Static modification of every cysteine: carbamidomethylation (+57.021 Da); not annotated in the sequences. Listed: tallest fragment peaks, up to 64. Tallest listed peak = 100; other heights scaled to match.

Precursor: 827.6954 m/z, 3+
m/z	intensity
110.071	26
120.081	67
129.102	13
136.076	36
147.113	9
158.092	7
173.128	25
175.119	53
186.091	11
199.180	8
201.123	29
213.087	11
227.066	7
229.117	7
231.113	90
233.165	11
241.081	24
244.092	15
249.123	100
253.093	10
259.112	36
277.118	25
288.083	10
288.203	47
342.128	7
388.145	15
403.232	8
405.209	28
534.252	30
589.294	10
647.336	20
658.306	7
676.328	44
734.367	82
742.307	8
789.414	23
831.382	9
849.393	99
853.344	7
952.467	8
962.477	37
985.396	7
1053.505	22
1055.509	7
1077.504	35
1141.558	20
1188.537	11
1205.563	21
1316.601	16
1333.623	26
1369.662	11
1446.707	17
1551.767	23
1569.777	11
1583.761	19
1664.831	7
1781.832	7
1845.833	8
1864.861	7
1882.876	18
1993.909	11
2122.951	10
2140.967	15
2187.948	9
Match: EFEETM[Oxidation]DHLQQDIDSLETER 99%
PTMs: oxidation on M6; Elemental formula: C102H157N27O43S; Intensity explained: 60%; Bonds covered: 14 of 19; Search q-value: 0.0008; Precursor neutral mass: 2480.064 Da; Residues whose order the peaks leave open: E1-F2, E3-T5, M6-D7, T18-E19
What each peak is:
110.071: immonium H
120.081: immonium F
158.092: y1-NH3
173.128: int(SL-CO)
175.119: y1
201.123: int(SL)
229.117: int(DI)
244.092: int(QD)
249.123: a2
253.093: int(DH)
277.118: b2
405.209: y3
534.252: y4
647.336: y5
658.306: y11-H2O^2+
734.367: y6
831.382: y7-H2O
849.393: y7
962.477: y8
1077.504: y9
1188.537: y10-NH3
1205.563: y10
1316.601: y11-NH3
1333.623: y11
1446.707: y12
1583.761: y13
1781.832: y15-CH4SO
1845.833: y15
1882.876: y16-CH4SO
2140.967: y18-CH4SO
2187.948: y18-NH3

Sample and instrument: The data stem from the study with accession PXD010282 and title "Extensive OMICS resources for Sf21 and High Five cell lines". The study's record names Spodoptera frugiperda and Trichoplusia ni. Proteins were subjected to digestion with trypsin. Fragment m/z values are singly charged equivalents where a charge could be assigned, and as recorded otherwise.